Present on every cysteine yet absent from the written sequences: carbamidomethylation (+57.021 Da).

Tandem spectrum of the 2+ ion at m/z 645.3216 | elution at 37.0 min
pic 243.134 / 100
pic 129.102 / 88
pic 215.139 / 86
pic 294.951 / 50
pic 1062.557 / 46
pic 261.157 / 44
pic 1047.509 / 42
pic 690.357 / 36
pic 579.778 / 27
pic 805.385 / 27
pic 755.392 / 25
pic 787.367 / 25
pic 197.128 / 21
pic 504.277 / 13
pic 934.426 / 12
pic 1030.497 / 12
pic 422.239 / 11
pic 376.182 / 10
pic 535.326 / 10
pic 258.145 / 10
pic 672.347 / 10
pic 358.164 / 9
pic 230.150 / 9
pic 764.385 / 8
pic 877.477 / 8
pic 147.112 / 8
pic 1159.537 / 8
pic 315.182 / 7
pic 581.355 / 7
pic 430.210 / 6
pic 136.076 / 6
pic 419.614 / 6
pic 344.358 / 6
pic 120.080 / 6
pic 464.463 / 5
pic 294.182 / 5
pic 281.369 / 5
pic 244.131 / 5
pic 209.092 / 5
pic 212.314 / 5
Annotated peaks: y1 147.112, y2 261.157, y3 376.182, y4 504.277, y5 690.357, y6 805.385, y7 934.426, y8 1047.509, b2 243.134, y1-H2O 129.102, y2-NH3 244.131, y5-H2O 672.347, y6-H2O 787.367, y9-H2O++ 579.778, a2 215.139, WK internal 315.182, DWK internal 430.210
Match: IELEDWKDNK
Confidence in the match: high, 99%
Modified residues: none
Error: -1.0 ppm
Explained intensity: 66%
Cleavages seen: 8 of 9
Protein match: Angiopoietin-related protein 3 (ANGPTL3, Q9Y5C1)
Location: 333-342
Protein's organism: Homo sapiens
Order not fixed by the main ion series: I1-E2

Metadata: The sample material stems from Homo sapiens. Digest: trypsin. Precursors were fragmented using HCD.